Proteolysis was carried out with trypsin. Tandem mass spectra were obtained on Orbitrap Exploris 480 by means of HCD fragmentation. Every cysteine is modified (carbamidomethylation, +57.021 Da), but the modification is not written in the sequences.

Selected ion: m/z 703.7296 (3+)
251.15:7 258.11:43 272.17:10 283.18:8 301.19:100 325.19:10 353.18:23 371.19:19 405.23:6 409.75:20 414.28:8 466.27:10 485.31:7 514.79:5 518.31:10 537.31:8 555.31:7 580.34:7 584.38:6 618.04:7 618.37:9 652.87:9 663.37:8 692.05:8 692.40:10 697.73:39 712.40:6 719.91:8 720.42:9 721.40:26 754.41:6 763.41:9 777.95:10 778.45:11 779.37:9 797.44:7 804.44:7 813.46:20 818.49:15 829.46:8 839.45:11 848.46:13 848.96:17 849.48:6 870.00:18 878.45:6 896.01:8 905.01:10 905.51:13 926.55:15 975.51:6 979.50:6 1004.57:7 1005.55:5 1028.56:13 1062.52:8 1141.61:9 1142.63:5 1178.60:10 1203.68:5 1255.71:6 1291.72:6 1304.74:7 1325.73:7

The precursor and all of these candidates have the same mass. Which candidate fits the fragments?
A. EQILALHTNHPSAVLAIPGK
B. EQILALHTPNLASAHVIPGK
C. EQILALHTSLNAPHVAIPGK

Candidate C: EQILALHTSLNAPHVAIPGK.

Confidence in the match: 99%
Ions assigned:
m/z 301.19: y3
m/z 414.28: y4
m/z 485.31: y5
m/z 584.38: y6
m/z 818.49: y8
m/z 409.75: y8(2+)
m/z 1203.68: y12
m/z 1304.74: y13
m/z 652.87: y13(2+)
m/z 721.40: y14(2+)
m/z 777.95: y15(2+)
m/z 813.46: y16(2+)
m/z 870.00: y17(2+)
m/z 580.34: y17(3+)
m/z 926.55: y18(2+)
m/z 618.04: y18(3+)
m/z 258.11: b2
m/z 371.19: b3
m/z 555.31: b5
m/z 1291.72: b12
m/z 763.41: b14(2+)
m/z 848.46: b16(2+)
m/z 905.01: b17(2+)
m/z 283.18: y3-H2O
m/z 712.40: y14-H2O(2+)
m/z 353.18: b3-H2O
m/z 466.27: b4-H2O
m/z 537.31: b5-H2O
m/z 975.51: b9-H2O
m/z 754.41: b14-H2O(2+)
m/z 804.44: b15-NH3(2+)
m/z 839.45: b16-H2O(2+)
m/z 896.01: b17-H2O(2+)
m/z 697.73: parent-H2O(3+)
m/z 251.15: internal-LH
m/z 405.23: internal-APHV
m/z 518.31: internal-PHVAI
m/z 778.45: y15(2+) M+1
m/z 848.96: b16(2+) M+1
m/z 905.51: b17(2+) M+1